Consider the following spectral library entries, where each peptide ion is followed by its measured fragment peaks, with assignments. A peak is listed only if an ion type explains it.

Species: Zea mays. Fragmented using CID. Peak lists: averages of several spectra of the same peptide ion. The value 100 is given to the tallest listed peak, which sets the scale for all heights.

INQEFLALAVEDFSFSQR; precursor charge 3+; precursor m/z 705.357
344.139 21 internal-VED
392.134 12 internal-EDF
604.306 16 a(5)
624.312 19 y(5)
632.299 14 b(5)
745.385 19 b(6)
771.364 42 y(6)
799.393 23 b(7)-NH3
816.415 30 b(7)
886.392 100 y(7)
997.416 14 y(8)-H2O
1015.436 56 y(8)
1114.496 14 y(9)
1185.530 13 y(10)
1186.547 16 y(10) isotope
Posterior probability: 0.99

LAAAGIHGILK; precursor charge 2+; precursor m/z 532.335
256.161 11 b(3)
260.193 7 y(2)
365.183 6 internal-GIHG
440.267 20 y(9)++
475.784 11 y(10)++
567.351 50 y(5)
634.359 10 b(7)
663.388 8 a(8)
680.433 12 y(6)
691.378 20 b(8)
737.457 82 y(7)
776.465 6 a(9)
804.459 21 b(9)
808.490 89 y(8)
879.528 100 y(9)
917.544 6 b(10)
950.563 56 y(10)
Posterior probability: 0.99

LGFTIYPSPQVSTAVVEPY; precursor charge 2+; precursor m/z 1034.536
279.128 100 y(2)
390.159 18 y(3)-H2O
401.212 7 b(4)-H2O
408.169 26 y(3)
419.222 8 b(4)
504.310 7 a(5)
507.237 8 y(4)
509.264 5 internal-PSPQV
514.294 15 b(5)-H2O
532.304 21 b(5)
596.296 5 internal-PSPQVS
606.306 6 y(5)
667.372 11 a(6)
695.366 40 b(6)
865.421 6 y(8)
879.448 13 b(8)
1104.565 7 b(10)
1203.625 8 b(11)
1258.615 7 y(12)-H2O
1373.681 8 y(13)
1561.809 5 b(15)
Posterior probability: 0.99

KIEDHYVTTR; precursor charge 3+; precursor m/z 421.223
377.208 40 y(3)
446.224 30 y(7)++
476.280 71 y(4)
510.737 69 y(8)++
567.276 33 y(9)++
606.280 20 b(5)-NH3
623.314 54 b(5)
639.344 100 y(5)
776.399 17 y(6)
891.420 16 y(7)
Posterior probability: 0.99